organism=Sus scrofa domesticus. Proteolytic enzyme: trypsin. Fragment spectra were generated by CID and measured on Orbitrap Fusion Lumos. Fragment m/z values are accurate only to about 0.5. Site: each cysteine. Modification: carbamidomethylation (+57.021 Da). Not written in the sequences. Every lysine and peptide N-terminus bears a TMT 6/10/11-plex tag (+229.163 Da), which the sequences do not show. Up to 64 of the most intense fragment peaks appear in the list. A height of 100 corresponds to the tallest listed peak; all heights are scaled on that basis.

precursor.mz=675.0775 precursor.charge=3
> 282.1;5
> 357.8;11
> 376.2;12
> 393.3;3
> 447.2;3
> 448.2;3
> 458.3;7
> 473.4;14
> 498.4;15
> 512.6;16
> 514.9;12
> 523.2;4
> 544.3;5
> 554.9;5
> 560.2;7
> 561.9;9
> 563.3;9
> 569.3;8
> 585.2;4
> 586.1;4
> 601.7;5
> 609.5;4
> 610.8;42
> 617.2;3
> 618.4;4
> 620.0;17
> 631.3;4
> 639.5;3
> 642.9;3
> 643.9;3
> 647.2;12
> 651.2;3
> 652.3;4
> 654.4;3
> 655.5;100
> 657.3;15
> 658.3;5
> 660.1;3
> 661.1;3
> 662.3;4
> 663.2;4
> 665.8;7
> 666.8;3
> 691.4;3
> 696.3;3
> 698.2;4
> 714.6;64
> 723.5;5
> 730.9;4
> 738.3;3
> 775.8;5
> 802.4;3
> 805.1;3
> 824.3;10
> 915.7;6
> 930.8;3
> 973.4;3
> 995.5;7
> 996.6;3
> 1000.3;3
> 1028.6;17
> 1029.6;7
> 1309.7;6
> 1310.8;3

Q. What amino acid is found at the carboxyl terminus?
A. Lysine [K].

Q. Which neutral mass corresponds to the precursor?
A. 2022.211 Da, the result of (m/z minus 1.00728) times 3.

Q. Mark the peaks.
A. y1 at 376.2, y2 at 473.4, y3 at 560.2, y4 at 617.2, y5 at 714.6, y5++ at 357.8, y8 at 995.5, y8++ at 498.4, b6 at 802.4, b7 at 915.7, b8 at 1028.6, b8++ at 514.9, b9++ at 563.3, b10++ at 620.0, b11 at 1309.7, b11++ at 655.5, b15++ at 824.3, y5-H2O at 696.3, y8 13C at 996.6, b8 13C at 1029.6, b11 13C at 1310.8

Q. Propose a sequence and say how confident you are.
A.
#1 SIDGSIILPLAPGSPK (confidence 99%)

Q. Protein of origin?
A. Endoplasmic reticulum transmembrane helix translocase (A0A8D1D0B3), residues 834 to 849 (other genes whose proteins hold it: 8).

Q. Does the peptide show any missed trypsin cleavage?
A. None present.